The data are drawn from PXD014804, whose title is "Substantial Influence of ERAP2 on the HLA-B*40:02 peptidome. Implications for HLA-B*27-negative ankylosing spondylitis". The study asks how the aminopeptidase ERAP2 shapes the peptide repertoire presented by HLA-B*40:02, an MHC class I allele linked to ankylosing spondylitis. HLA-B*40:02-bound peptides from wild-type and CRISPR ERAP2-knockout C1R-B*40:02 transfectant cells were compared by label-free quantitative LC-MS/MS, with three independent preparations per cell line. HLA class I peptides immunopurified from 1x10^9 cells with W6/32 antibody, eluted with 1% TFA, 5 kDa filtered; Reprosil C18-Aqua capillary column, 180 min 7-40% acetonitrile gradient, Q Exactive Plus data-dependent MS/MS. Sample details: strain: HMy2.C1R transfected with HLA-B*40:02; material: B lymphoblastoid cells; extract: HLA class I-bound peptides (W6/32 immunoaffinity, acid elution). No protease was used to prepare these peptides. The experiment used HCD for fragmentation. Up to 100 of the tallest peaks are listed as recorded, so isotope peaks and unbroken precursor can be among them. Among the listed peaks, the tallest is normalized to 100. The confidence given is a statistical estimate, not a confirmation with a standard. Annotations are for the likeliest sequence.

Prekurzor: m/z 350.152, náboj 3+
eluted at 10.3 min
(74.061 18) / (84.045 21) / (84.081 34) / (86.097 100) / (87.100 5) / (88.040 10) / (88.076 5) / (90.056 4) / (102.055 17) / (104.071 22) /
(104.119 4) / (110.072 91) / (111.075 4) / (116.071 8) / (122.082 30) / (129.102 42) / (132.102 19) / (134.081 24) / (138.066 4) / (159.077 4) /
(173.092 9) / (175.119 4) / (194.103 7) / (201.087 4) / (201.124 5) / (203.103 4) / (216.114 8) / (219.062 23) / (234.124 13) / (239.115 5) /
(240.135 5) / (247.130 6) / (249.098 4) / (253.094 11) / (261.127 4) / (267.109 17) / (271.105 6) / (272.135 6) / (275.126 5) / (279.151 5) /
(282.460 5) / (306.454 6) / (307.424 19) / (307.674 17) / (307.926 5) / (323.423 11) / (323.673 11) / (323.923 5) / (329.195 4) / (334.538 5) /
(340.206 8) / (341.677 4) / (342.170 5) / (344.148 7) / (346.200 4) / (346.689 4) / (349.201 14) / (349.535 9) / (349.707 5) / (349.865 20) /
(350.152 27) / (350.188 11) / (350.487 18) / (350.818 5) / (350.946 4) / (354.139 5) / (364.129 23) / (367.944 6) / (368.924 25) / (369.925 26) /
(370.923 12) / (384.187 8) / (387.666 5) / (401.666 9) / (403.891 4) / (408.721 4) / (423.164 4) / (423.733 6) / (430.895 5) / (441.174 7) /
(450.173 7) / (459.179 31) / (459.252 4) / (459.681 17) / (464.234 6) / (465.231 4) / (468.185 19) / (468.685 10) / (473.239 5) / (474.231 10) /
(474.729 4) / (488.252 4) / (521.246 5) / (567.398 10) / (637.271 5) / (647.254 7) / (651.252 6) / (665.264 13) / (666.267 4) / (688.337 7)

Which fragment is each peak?
84.045 imm E-H2O, 86.097 imm L/I, 87.100 imm L/I iso1, 88.040 imm D, 102.055 imm E, 110.072 imm H, 111.075 imm H iso1, 132.102 y1+, 239.115 a2+, 247.130 y2+, 249.098 b2-H2O+, 261.127 y4++, 267.109 b2+, 344.148 precursor-H2O+++, 350.152 precursor+++, 350.487 precursor+++ iso1, 350.818 precursor+++ iso2, 354.139 b3+, 384.187 y3+, 401.666 b7++, 423.164 b4-H2O+, 441.174 b4+, 450.173 b8-H2O++, 459.179 b8++, 459.681 b8++ iso1, 521.246 y4+, 637.271 a6+, 647.254 b6-H2O+, 665.264 b6+, 666.267 b6+ iso1

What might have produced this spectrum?
* HESSSHHDL	99%

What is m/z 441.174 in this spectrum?
At m/z 441.174: b4+, corresponding to the first 4 residues (HESS), charge 1+.

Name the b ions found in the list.
b2, b3, b4, b6, b7 and b8.

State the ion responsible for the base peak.
Ion: imm L/I. m/z: 86.097. Corresponds to the immonium ion of leucine or isoleucine.